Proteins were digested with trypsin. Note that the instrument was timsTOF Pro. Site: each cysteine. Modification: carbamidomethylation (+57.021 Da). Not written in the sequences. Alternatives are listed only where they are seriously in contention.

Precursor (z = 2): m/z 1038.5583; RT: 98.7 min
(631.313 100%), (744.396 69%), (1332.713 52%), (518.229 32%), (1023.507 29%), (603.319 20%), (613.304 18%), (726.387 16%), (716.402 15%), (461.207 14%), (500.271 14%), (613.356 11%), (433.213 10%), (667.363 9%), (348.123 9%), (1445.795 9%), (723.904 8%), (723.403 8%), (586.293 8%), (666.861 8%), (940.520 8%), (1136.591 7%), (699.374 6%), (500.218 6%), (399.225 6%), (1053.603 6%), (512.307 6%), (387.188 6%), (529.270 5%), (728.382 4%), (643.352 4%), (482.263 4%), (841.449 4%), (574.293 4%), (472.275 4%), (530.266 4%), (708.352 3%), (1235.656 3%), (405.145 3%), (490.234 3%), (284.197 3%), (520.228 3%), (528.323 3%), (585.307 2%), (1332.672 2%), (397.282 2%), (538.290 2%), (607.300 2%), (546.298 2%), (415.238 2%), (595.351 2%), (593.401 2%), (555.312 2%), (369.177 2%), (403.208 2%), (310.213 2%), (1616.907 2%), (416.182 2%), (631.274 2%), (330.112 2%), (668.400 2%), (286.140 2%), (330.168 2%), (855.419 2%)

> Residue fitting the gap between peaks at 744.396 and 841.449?
The observed gap, 97.053, agrees with the residue mass of proline (P), 97.053.

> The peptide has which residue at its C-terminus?
Arginine [R].

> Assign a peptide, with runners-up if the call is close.
1. MTDIGIIPVLPAFTGFMPR - 99%

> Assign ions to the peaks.
mz,ion
284.197,int. IGI
286.140,int. DIG
310.213,int. IPV
330.112,b3-18
330.168,int. TDI
348.123,b3
387.188,int. TDIG
397.282,int. IGII
399.225,int. DIGI
403.208,y3
433.213,a4
461.207,b4
490.234,a5
500.218,b5-18
518.229,b5
603.319,a6
607.300,y5
613.304,b6-18
631.313,b6
666.861,y12^2+
667.363,y12^2+ 13C
708.352,y6
716.402,a7
723.403,y13^2+
723.904,y13^2+ 13C
726.387,b7-18
744.396,b7
841.449,b8
855.419,y7
940.520,b9
1023.507,y9
1053.603,b10
1136.591,y10
1235.656,y11
1332.713,y12
1445.795,y13

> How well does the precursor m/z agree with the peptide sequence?
With a calculated m/z of 1038.5547, the error comes to +3.5 ppm.

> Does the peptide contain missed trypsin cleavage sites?
No missed sites.

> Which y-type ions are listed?
y3, y5, y6, y7, y9, y10, y11, y12 and y13.